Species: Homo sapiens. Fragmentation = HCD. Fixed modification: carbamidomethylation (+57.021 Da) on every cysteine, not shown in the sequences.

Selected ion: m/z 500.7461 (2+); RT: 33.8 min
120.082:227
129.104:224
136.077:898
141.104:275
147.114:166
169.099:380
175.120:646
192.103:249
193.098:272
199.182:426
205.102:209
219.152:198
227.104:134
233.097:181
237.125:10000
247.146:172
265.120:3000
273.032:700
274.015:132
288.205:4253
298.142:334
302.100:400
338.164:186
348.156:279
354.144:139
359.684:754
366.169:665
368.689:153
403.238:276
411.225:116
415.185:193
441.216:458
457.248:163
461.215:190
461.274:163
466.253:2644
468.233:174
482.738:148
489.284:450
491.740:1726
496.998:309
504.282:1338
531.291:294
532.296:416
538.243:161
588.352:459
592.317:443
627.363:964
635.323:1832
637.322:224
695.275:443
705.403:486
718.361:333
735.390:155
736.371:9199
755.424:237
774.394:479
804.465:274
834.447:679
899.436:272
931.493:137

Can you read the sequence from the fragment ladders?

The precursor m/z of 500.7461 at charge 2+ translates to a neutral mass of 999.478 Da.

For the y series, read from the C-terminus and start from water plus a proton (19.018):
y1 175.120: +156.102 = R
y2 288.205: +113.085 = L/I
y4 504.282: +216.077 = possibly D + T, or E + S (order not shown)
y5 635.323: +131.041 = M
y6 736.371: +101.048 = T
y7 899.436: +163.065 = Y
How far from the last y ion to MH+? 101.05 = T

b ions read from the N-terminal end; the starting point is a proton (1.007):
b2 265.120: +264.113 = possibly T + Y (order not shown)
b3 366.169: +101.049 = T

That gives TYTM<216.077>LR; these steps do not settle the rest. Mass does not tell L from I, so L stands for either.

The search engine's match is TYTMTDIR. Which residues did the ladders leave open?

216.077: TD, 216.075 by calculation
Total: 999.470 Da calculated, 999.478 Da from the precursor.

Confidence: near certain, 99%
Fragment matches: 136.077 -> imm(Y), 175.120 -> y1, 205.102 -> internal-TM-CO, 233.097 -> internal-TM, 237.125 -> a2, 265.120 -> b2, 288.205 -> y2, 348.156 -> b3-H2O, 359.684 -> y6-H2O(2+), 366.169 -> b3, 368.689 -> y6(2+), 441.216 -> y7-H2O(2+), 491.740 -> precursor-H2O(2+), 504.282 -> y4, 635.323 -> y5, 695.275 -> b6-H2O, 718.361 -> y6-H2O, 736.371 -> y6, 899.436 -> y7